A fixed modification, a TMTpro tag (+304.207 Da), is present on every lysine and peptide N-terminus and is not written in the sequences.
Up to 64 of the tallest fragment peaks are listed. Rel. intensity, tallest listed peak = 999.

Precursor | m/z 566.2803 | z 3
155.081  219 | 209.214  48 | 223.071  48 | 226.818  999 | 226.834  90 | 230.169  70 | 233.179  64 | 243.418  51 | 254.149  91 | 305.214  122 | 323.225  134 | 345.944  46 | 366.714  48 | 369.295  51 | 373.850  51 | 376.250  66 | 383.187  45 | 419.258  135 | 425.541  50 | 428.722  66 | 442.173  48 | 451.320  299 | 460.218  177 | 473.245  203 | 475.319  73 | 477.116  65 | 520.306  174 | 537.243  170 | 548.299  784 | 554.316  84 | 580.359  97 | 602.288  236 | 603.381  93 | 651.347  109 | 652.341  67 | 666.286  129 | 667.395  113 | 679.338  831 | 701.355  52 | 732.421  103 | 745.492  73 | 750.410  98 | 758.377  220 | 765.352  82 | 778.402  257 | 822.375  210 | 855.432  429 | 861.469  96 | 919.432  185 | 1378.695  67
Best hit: NEMVPGVEGGM[Oxidation]TR
Estimated confidence: secure
Modified residues: oxidation on M11
Calculated mass: 1695.8245 Da
Bonds covered: 8 of 12
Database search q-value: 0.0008
Observed mass: 1695.819 Da
Residues whose order the peaks leave open: G9-R13
Interpreted peaks:
internal PG 155.081
internal VPG 254.149
tag ion 305.214
b1 419.258
y9++ 460.218
y5-CH4SO 473.245
a2 520.306
y5 537.243
b2 548.299
y6-CH4SO 602.288
a3 651.347
y6 666.286
b3 679.338
y7-CH4SO 701.355
a4 750.410
y8-CH4SO 758.377
y7 765.352
b4 778.402
y8 822.375
y9-CH4SO 855.432
y9 919.432

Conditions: Digest: trypsin. Measurements were performed with Orbitrap Fusion Lumos as the instrument.